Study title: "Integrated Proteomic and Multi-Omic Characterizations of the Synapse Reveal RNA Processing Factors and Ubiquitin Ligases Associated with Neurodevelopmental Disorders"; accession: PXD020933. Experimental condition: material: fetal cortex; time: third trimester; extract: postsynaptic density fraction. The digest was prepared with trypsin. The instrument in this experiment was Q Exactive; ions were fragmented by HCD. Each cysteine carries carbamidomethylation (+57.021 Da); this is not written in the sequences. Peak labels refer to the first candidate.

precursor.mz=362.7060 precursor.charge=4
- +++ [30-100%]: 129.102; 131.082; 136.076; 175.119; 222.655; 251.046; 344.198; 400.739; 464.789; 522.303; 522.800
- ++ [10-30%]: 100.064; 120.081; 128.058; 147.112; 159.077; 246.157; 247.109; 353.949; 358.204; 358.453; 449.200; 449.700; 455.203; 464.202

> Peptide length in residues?
11 residues in total.

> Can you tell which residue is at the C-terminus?
Residue: arginine (R).

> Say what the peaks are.
175.119 y_1 +R | 222.655 y_3^2 +LR | 344.198 y_5^2 +NE | 400.739 y_6^2 +L | 464.789 y_7^2 +K | 522.303 y_8^2 +D | 358.204 precursor-H2O^4 | 358.453 precursor-NH3^4 | 136.076 imm(Y) | 522.800 y_8^2 M+1

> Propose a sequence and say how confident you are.
QYIDKLNELRR [0.99]